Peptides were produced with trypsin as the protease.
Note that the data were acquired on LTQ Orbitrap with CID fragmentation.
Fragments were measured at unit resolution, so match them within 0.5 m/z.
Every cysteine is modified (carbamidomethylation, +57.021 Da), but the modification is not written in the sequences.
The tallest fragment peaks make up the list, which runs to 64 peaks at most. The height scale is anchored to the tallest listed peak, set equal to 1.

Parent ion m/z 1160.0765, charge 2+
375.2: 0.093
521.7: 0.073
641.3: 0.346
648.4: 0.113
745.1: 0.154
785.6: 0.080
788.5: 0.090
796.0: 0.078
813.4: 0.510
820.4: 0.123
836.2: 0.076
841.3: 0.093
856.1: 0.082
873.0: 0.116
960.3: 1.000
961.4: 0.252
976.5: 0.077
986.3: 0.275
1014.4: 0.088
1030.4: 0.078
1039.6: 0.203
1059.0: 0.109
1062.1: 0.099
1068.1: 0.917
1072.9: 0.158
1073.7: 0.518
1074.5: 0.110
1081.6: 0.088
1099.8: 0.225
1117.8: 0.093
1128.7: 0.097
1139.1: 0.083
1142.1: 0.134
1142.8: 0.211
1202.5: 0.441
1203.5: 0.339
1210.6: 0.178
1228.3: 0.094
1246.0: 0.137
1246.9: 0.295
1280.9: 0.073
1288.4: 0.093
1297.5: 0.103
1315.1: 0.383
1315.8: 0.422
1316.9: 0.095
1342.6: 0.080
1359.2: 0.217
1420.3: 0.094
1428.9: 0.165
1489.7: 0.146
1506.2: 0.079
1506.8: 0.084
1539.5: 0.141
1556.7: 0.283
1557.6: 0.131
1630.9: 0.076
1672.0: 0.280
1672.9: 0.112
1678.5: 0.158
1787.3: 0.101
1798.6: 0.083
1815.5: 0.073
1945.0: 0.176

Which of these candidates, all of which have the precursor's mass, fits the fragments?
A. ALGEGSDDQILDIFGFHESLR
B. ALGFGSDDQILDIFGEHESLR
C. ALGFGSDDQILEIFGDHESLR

Selected: C, ALGFGSDDQILEIFGDHESLR. Tally of matched b and y ions: 13 for A, 17 for B and 23 for C.

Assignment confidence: confident
Annotated peaks:
y3	375.2
y5	641.3
y7	813.4
y8	960.3
y9	1073.7
y10	1202.5
y11	1315.8
y12	1428.9
y13	1556.7
y14	1672.0
y14++	836.2
y18++	1039.6
y19++	1068.1
b7	648.4
b14	1506.8
b18	1945.0
y18-H2O++	1030.4
b13-NH3	1342.6
b14-NH3	1489.7
a10	976.5
y8 13C	961.4
y9 13C	1074.5
y10 13C	1203.5
y11 13C	1316.9
y13 13C	1557.6
y14 13C	1672.9